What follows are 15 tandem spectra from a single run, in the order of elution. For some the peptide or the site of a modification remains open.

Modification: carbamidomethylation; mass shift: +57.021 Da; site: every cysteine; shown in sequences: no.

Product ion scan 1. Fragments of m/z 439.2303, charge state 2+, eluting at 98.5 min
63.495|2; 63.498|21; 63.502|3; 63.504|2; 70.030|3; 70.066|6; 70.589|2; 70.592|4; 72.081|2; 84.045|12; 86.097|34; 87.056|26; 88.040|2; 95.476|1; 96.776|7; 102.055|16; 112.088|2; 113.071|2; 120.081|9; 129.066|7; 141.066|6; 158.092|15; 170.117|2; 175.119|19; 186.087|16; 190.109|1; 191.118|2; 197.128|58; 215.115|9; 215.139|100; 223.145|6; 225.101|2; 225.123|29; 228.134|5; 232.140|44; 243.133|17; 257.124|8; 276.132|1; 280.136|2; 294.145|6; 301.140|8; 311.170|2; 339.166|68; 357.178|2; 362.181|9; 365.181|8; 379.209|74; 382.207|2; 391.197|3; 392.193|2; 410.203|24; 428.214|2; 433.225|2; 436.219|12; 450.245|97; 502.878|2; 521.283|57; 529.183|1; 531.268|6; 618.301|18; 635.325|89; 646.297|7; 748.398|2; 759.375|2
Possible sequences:
* ELNAAFGR | 99%
Molecular formula: C38H60N12O12
Calculated monoisotopic mass: 876.4454 Da
Stretches of unproven order: E1-L2
Peak annotations: 84.045 [E-H2O immonium], 86.097 [L/I immonium], 87.056 [N immonium], 102.055 [a(1)], 112.088 [R-NH3 immonium], 120.081 [F immonium], 158.092 [y(1)-NH3], 175.119 [y(1)], 186.087 [internal-NA], 215.115 [y(2)-NH3], 215.139 [a(2)], 225.123 [b(2)-H2O], 228.134 [internal-LN], 232.140 [y(2)], 243.133 [b(2)], 257.124 [internal-NAA], 276.132 [internal-AFG], 339.166 [b(3)-H2O], 357.178 [b(3)], 362.181 [y(3)-NH3], 379.209 [y(3)], 410.203 [b(4)-H2O], 428.214 [b(4)], 450.245 [y(4)], 521.283 [y(5)], 618.301 [y(6)-NH3], 635.325 [y(6)]

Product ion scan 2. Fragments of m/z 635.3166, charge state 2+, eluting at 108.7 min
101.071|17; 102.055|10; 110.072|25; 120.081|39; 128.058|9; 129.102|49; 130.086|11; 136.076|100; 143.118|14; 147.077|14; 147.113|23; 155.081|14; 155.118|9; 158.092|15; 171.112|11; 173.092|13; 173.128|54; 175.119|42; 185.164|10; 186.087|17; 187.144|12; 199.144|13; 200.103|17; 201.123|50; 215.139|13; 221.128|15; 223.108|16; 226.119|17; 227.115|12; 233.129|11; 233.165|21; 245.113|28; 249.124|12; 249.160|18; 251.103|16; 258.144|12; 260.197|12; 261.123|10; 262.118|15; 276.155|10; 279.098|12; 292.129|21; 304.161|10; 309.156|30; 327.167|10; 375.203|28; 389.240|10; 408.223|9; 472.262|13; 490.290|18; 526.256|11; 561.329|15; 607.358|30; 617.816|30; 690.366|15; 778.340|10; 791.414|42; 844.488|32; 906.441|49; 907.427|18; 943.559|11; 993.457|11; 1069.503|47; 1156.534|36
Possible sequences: unassigned

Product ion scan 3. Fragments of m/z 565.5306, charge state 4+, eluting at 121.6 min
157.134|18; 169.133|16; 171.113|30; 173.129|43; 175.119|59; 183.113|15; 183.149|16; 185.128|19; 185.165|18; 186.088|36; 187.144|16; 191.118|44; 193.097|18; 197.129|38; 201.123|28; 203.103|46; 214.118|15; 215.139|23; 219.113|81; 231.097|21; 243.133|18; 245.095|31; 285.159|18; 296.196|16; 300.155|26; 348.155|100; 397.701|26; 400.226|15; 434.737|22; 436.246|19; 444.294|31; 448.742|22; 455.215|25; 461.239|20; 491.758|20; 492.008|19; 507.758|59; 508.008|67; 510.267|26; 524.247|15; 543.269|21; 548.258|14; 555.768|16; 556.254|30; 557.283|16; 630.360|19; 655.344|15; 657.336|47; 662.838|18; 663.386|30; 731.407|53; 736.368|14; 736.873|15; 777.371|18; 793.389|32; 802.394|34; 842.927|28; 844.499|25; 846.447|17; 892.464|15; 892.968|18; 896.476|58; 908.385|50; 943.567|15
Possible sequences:
* TEPM(ox)VVNFGPHHPSMHGVLR at M+1 | 80%
* TEP(ox)MVVNFGPHHPSMHGVLR at M+1 | 5%
Too few site-determining ions to place the modification firmly.
Peak annotations, taking the likeliest candidate: 175.119 [y(1)], 203.103 [a(2)], 231.097 [b(2)], 300.155 [a(3)], 444.294 [y(4)], 448.742 [y(8)++], 507.758 [y(18)++++], 508.008 [y(18)++++ M+1], 662.838 [y(12)++], 736.368 [y(13)++], 736.873 [y(13)++ M+1], 793.389 [y(14)++], 842.927 [y(15)++], 892.464 [y(16)++], 892.968 [y(16)++ M+1], 896.476 [y(8)]

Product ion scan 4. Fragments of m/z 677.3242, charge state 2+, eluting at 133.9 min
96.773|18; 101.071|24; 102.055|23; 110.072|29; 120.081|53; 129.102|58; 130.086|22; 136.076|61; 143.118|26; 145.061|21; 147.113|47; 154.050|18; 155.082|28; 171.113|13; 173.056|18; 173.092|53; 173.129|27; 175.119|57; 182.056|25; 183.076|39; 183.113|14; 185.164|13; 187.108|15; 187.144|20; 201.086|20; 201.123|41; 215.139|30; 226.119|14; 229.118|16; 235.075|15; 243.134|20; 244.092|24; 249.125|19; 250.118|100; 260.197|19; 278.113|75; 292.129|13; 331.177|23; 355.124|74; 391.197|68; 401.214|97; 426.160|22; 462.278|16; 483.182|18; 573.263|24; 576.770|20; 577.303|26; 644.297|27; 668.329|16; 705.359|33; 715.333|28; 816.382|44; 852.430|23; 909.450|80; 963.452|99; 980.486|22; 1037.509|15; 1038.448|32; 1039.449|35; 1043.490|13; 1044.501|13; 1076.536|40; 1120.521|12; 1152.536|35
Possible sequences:
* EAN(deam)GAGFQDAMLK at M+1 | 90%
Molecular formula: C57H89N15O21S
Calculated monoisotopic mass: 1351.6078 Da
Stretches of unproven order: E1-A2, A10-M11
Peak annotations: 101.071 [Q immonium], 102.055 [a(1)], 120.081 [F immonium], 129.102 [y(1)-H2O], 130.086 [y(1)-NH3], 147.113 [y(1)], 173.092 [a(2)], 183.076 [b(2)-H2O], 201.086 [b(2)], 244.092 [internal-AN(deam)G], 260.197 [y(2)], 355.124 [b(4)-H2O], 426.160 [b(5)-H2O], 462.278 [y(4)], 483.182 [b(6)-H2O], 576.770 [y(11)++], 577.303 [y(5)], 705.359 [y(6)], 852.430 [y(7)], 909.450 [y(8)], 963.452 [y(9)-NH3], 980.486 [y(9)], 1037.509 [y(10)], 1152.536 [y(11)]

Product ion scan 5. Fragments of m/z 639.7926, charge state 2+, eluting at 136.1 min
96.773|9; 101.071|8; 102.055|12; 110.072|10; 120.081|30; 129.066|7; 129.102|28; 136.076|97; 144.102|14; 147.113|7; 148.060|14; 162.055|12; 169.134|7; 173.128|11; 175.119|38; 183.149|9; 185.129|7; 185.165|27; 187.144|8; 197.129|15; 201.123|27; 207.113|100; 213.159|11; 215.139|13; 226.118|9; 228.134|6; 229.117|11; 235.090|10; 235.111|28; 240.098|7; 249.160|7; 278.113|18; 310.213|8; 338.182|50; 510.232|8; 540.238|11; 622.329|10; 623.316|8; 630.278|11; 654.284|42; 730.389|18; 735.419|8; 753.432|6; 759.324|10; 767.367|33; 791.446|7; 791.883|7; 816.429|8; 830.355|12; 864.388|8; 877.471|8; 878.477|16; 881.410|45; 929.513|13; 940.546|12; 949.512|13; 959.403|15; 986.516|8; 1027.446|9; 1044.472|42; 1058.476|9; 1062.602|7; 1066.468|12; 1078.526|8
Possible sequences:
* SFYNLNSN(deam)YR | 98%
Molecular formula: C57H79N15O19
Calculated monoisotopic mass: 1277.5677 Da
Stretches of unproven order: S1-F2, S7-N8
Peak annotations: 120.081 [F immonium], 136.076 [Y immonium], 175.119 [y(1)], 207.113 [a(2)], 228.134 [internal-NL], 235.111 [b(2)], 278.113 [internal-YN], 338.182 [y(2)], 540.238 [y(4)], 654.284 [y(5)], 767.367 [y(6)], 864.388 [y(7)-NH3], 881.410 [y(7)], 1027.446 [y(8)-NH3], 1044.472 [y(8)]

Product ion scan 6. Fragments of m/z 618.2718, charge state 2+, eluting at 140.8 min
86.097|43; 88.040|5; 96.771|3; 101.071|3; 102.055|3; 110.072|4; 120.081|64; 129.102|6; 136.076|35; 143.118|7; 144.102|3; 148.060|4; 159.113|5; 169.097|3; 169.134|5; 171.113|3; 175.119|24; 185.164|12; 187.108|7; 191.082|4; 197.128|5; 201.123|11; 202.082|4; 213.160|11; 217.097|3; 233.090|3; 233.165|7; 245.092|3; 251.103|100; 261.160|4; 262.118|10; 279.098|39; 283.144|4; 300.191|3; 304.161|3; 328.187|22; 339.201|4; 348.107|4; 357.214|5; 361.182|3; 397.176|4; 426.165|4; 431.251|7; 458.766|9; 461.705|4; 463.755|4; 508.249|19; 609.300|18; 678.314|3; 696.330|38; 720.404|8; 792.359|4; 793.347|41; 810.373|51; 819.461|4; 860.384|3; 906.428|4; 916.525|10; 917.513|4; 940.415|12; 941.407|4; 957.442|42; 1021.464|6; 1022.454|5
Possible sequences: no peptide assigned

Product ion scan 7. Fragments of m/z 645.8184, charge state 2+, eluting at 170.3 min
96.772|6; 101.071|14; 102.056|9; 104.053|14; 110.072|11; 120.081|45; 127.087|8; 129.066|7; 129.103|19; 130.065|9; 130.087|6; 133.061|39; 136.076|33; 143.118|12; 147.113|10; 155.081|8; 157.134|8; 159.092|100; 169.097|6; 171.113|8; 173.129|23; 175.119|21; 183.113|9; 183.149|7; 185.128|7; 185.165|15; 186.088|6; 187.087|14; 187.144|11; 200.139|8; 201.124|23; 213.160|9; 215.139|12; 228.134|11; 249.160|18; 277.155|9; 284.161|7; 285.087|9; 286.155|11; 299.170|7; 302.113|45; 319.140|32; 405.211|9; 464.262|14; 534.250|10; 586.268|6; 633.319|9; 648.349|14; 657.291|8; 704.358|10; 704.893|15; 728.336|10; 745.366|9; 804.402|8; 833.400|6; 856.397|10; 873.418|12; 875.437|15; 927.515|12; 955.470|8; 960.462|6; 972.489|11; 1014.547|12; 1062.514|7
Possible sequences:
* AGVFNNAAQVWN | 99%
Molecular formula: C58H83N17O17
Calculated monoisotopic mass: 1289.6153 Da
Stretches of unproven order: A1-G2, F4-A8
Peak annotations: 101.071 [a(2)], 120.081 [F immonium], 129.066 [b(2)], 133.061 [y(1)], 159.092 [W immonium], 186.088 [internal-NA], 200.139 [a(3)], 228.134 [b(3)], 286.155 [internal-VW], 299.170 [internal-AQV], 302.113 [y(2)-NH3], 319.140 [y(2)], 586.268 [b(6)-NH3], 728.336 [b(8)-NH3], 745.366 [b(8)], 856.397 [b(9)-NH3], 873.418 [b(9)], 955.470 [b(10)-NH3], 972.489 [b(10)]

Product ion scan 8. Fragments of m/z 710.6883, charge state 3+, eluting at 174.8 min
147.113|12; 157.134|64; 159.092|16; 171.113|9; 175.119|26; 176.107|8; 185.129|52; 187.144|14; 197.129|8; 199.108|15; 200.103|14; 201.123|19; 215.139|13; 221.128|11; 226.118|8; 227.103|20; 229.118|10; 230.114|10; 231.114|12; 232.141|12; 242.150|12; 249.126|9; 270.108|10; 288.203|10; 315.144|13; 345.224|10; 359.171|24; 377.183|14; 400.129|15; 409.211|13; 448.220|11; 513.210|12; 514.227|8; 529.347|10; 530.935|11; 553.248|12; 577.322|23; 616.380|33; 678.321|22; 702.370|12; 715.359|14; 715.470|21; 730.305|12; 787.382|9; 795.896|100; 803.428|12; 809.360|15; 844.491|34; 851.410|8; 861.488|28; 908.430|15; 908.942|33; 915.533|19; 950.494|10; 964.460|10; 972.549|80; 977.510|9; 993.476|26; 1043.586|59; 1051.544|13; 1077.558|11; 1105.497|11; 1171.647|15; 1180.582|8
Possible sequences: unknown

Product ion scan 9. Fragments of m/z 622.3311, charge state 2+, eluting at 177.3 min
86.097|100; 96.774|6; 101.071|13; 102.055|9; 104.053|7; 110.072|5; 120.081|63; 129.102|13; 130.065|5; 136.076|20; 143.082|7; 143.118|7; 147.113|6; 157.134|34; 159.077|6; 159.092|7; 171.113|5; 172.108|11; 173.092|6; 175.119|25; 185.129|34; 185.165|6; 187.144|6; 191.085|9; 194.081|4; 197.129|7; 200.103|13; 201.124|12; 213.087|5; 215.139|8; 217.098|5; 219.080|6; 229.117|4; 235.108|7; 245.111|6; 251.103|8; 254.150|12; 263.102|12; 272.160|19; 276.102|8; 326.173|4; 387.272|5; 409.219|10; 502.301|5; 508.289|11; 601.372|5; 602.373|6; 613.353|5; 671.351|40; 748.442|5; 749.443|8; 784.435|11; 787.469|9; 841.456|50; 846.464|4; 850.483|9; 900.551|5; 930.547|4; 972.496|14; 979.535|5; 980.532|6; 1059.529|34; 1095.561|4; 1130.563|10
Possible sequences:
* LASMGIYVFSR | 99%
Molecular formula: C57H90N14O15S
Calculated monoisotopic mass: 1242.6431 Da
Stretches of unproven order: F9-S10
Peak annotations: 86.097 [L/I immonium], 104.053 [M immonium], 120.081 [F immonium], 136.076 [Y immonium], 143.118 [internal-GI-CO], 157.134 [a(2)], 159.077 [internal-AS], 171.113 [internal-GI], 175.119 [y(1)], 185.129 [b(2)], 191.085 [internal-SM-CO], 217.098 [internal-FS-H2O], 219.080 [internal-SM], 235.108 [internal-FS], 254.150 [b(3)-H2O], 272.160 [b(3)], 276.102 [internal-SMG], 409.219 [y(3)], 508.289 [y(4)], 671.351 [y(5)], 784.435 [y(6)], 841.456 [y(7)], 972.496 [y(8)], 1059.529 [y(9)], 1130.563 [y(10)]

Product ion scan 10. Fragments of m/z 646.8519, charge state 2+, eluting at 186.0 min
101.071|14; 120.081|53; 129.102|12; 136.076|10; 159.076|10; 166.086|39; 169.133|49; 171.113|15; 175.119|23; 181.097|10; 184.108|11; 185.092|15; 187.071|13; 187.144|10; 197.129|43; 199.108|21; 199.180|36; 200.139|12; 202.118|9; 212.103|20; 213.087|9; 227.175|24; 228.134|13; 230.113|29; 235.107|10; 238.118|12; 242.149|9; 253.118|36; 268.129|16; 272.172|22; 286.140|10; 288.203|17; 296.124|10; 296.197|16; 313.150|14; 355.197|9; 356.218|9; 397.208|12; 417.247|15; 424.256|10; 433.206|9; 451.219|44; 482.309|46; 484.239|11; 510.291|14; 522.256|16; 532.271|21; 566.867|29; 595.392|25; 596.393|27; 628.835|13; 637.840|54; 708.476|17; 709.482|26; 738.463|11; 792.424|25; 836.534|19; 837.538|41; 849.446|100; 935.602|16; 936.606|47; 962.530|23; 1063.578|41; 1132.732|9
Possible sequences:
* QTTLGFIDQ(deam)LR | 90%
Molecular formula: C57H93N15O19
Calculated monoisotopic mass: 1291.6772 Da
Stretches of unproven order: Q1-T2, F6-I7
Peak annotations: 101.071 [a(1)], 120.081 [F immonium], 175.119 [y(1)], 202.118 [a(2)], 212.103 [b(2)-H2O], 213.087 [b(2)-NH3], 230.113 [b(2)], 288.203 [y(2)], 313.150 [b(3)-H2O], 417.247 [y(3)], 433.206 [internal-GFID], 484.239 [b(5)-NH3], 532.271 [y(4)], 637.840 [precursor-H2O++], 792.424 [y(6)], 849.446 [y(7)], 962.530 [y(8)], 1063.578 [y(9)]

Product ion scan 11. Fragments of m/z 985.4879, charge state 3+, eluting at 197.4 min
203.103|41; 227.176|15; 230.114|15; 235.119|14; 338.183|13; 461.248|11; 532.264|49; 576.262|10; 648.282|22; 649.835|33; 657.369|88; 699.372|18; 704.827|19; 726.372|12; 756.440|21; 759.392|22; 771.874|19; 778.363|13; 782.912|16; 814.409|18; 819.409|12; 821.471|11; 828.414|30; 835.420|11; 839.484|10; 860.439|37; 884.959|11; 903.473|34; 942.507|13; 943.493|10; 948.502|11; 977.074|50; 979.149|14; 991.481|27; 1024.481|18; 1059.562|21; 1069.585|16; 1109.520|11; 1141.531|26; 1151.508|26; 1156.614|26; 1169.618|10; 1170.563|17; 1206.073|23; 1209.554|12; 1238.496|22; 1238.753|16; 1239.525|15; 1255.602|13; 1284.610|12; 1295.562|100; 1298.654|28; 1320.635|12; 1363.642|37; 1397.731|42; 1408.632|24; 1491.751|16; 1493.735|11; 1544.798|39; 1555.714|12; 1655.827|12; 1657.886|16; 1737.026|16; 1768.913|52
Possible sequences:
* LLSEVAGDRIDEVFIGSCMTNIGHYR at M+2 | 99%
Molecular formula: C127H202N36O41S2
Calculated monoisotopic mass: 2951.4270 Da
Stretches of unproven order: S3-E4, A6-D11, G16-S17, N21-I22, G23-H24, Y25-R26
Peak annotations: 227.176 [b(2)], 338.183 [y(2)], 532.264 [y(4)], 576.262 [y(9)++], 648.282 [y(11)++], 649.835 [b(12)++], 699.372 [b(13)++], 704.827 [y(12)++], 759.392 [y(6)], 778.363 [y(13)++], 860.439 [y(7)], 979.149 [precursor-NH3+++], 991.481 [y(8)], 1151.508 [y(9)], 1169.618 [b(11)], 1206.073 [y(21)++], 1255.602 [y(22)++], 1295.562 [y(11)], 1298.654 [b(12)], 1363.642 [y(24)++], 1397.731 [b(13)], 1544.798 [b(14)], 1555.714 [y(13)], 1657.886 [b(15)]

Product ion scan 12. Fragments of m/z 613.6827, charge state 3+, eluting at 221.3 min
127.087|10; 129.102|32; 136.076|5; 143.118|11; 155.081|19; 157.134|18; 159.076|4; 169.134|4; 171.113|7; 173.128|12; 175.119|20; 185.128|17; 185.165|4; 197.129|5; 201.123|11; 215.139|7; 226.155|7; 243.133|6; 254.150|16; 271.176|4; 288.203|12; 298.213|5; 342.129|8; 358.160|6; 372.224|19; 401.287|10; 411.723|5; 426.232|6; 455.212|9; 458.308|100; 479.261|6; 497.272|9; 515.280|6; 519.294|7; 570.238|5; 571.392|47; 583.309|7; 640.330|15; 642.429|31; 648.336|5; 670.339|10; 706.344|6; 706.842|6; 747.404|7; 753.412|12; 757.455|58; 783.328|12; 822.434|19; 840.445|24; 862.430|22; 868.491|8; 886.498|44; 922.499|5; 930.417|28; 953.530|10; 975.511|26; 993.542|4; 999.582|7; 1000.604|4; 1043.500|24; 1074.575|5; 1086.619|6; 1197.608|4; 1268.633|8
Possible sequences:
* GVKPED(me)LSLEDALGLLR | 45%
* GVKPE(me)DLSLEDALGLLR | 30%
* GVK(me)PEDLSLEDALGLLR | 10%
Too few site-determining ions to place the modification firmly.
Peak annotations, taking the likeliest candidate: 129.102 [a(2)], 143.118 [internal-LG-CO], 157.134 [internal-AL-CO], 171.113 [internal-LG], 173.128 [internal-LS-CO], 175.119 [y(1)], 185.128 [internal-AL], 201.123 [internal-LS], 215.139 [internal-D(me)L-CO], 226.155 [internal-KP], 243.133 [internal-D(me)L], 271.176 [y(2)-NH3], 288.203 [y(2)], 358.160 [internal-LED], 401.287 [y(3)], 411.723 [b(8)-H2O++], 458.308 [y(4)], 571.392 [y(5)], 640.330 [b(6)], 642.429 [y(6)], 753.412 [b(7)], 757.455 [y(7)], 822.434 [b(8)-H2O], 840.445 [b(8)], 868.491 [y(8)-H2O], 886.498 [y(8)], 953.530 [b(9)], 999.582 [y(9)], 1086.619 [y(10)], 1197.608 [b(11)], 1268.633 [b(12)]

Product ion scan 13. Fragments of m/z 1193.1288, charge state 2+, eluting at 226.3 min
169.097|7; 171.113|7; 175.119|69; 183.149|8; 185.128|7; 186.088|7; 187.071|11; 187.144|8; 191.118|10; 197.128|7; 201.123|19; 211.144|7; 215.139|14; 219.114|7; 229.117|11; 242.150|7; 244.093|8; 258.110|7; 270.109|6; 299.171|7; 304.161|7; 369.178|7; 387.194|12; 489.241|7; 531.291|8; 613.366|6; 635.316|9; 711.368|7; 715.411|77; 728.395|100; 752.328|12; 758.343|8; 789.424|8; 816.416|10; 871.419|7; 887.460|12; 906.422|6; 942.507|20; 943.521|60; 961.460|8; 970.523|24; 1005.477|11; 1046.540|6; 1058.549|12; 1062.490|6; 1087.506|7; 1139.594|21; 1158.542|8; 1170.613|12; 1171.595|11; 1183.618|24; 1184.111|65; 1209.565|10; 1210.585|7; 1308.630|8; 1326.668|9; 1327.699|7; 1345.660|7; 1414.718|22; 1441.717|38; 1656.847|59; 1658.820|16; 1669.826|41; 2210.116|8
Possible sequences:
* RTEILDLEGGLEDIDLIANER at M+1 | 99%
Molecular formula: C101H170N28O38
Calculated monoisotopic mass: 2383.2231 Da
Stretches of unproven order: R1-E3, L7-E8, G9-E12, I14-D15, A18-N19
Peak annotations: 171.113 [internal-GL], 175.119 [y(1)], 185.128 [internal-IA], 186.088 [internal-AN], 187.071 [internal-EG], 201.123 [internal-LD-CO], 229.117 [internal-LD], 244.093 [internal-NE], 299.171 [internal-IAN], 304.161 [y(2)], 387.194 [b(3)], 489.241 [y(4)], 613.366 [b(5)], 711.368 [b(6)-NH3], 715.411 [y(6)], 728.395 [b(6)], 943.521 [y(8)], 970.523 [b(8)], 1058.549 [y(9)], 1183.618 [precursor-H2O++], 1184.111 [precursor-NH3++], 1414.718 [y(13)], 1441.717 [b(13)], 1656.847 [y(15)], 1669.826 [b(15)], 2210.116 [b(20)]

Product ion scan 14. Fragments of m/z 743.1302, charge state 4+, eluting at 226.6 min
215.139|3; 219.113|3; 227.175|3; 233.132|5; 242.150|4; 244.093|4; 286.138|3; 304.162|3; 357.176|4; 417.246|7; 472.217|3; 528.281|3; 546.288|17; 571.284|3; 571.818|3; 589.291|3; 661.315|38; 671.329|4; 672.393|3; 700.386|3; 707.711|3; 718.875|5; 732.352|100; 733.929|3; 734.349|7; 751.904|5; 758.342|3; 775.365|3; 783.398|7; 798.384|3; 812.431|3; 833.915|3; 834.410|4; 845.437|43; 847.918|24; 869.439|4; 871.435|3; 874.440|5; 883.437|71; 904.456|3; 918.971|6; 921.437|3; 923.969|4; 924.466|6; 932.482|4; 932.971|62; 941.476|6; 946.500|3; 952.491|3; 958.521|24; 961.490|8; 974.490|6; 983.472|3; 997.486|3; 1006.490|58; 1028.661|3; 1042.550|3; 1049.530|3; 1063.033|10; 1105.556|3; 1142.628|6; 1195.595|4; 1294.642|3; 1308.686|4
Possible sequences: no peptide assigned

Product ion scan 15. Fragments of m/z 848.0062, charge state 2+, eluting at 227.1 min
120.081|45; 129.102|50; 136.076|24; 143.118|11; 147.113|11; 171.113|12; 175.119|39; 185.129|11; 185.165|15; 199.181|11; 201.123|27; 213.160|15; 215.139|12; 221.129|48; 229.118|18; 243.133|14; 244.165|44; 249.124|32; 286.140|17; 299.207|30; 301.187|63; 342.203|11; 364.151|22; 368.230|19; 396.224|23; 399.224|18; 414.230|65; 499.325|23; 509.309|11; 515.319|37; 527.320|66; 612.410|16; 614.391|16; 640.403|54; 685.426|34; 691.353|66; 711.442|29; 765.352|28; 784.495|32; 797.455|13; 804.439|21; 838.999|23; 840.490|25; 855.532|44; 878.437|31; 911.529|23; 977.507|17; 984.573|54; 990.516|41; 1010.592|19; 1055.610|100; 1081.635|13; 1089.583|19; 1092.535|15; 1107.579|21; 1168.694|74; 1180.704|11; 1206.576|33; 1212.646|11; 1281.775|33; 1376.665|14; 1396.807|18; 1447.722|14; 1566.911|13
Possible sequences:
* KGIDILAEAVAVTLGPK | 99%
Molecular formula: C77H135N19O23
Calculated monoisotopic mass: 1693.9978 Da
Stretches of unproven order: G2-I3, T13-L14
Peak annotations: 129.102 [y(1)-H2O], 143.118 [internal-GI-CO], 147.113 [y(1)], 171.113 [internal-GI], 185.129 [internal-LA], 201.123 [internal-VT], 215.139 [internal-TL], 229.118 [internal-ID], 244.165 [y(2)], 286.140 [internal-GID], 299.207 [b(3)], 301.187 [y(3)], 342.203 [internal-IDI], 396.224 [b(4)-H2O], 399.224 [internal-GIDI], 414.230 [b(4)], 499.325 [a(5)], 509.309 [b(5)-H2O], 515.319 [y(5)], 527.320 [b(5)], 612.410 [a(6)], 614.391 [y(6)], 640.403 [b(6)], 685.426 [y(7)], 711.442 [b(7)], 784.495 [y(8)], 838.999 [precursor-H2O++], 840.490 [b(8)], 855.532 [y(9)], 911.529 [b(9)], 984.573 [y(10)], 1010.592 [b(10)], 1055.610 [y(11)], 1081.635 [b(11)], 1168.694 [y(12)], 1180.704 [b(12)], 1281.775 [y(13)], 1396.807 [y(14)], 1566.911 [y(16)]

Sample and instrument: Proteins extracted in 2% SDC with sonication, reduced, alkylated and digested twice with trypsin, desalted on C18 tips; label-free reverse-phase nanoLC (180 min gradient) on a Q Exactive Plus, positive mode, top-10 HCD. Recorded for this sample: organism: Synechococcus; treatment: cyanophage infection. The enzyme used for digestion was trypsin. The peptide ions were fragmented by HCD.